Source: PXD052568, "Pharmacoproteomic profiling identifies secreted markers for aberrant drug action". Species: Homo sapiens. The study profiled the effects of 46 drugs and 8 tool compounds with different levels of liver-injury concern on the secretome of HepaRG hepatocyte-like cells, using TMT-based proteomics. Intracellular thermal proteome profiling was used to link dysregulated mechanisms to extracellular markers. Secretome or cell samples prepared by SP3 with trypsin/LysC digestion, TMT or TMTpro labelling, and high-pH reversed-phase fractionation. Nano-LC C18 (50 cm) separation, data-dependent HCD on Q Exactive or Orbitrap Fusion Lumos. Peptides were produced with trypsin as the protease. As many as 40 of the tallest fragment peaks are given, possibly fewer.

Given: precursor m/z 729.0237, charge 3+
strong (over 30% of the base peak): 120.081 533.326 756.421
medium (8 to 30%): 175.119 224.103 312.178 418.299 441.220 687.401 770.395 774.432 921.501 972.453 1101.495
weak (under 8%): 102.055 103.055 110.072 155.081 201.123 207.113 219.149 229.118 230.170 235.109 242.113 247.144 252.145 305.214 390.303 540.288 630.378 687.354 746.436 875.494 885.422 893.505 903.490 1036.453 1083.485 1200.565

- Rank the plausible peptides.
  {"(+304.21)-LDPGSFVESDM(+15.99)FVEHR": "99%"}

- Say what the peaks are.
  175.119 y1 | 312.178 y2 | 441.220 y3 | 540.288 y4 | 687.354 y5 | 1036.453 y8 | 418.299 b1 | 533.326 b2 | 630.378 b3 | 687.401 b4 | 774.432 b5 | 921.501 b6 | 770.395 y6-CH4SO | 885.422 y7-CH4SO | 972.453 y8-CH4SO | 1101.495 y9-CH4SO | 1200.565 y10-CH4SO | 756.421 b5-H2O | 903.490 b6-H2O | 390.303 a1 | 746.436 a5 | 893.505 a6 | 155.081 internal-PG | 201.123 internal-VE-CO | 207.113 internal-SF-CO | 219.149 internal-FV-CO | 224.103 internal-PGS-H2O | 229.118 internal-VE | 235.109 internal-SF | 242.113 internal-PGS | 247.144 internal-FV | 102.055 Imm-E | 110.072 Imm-H | 120.081 Imm-F | 305.214 tag ion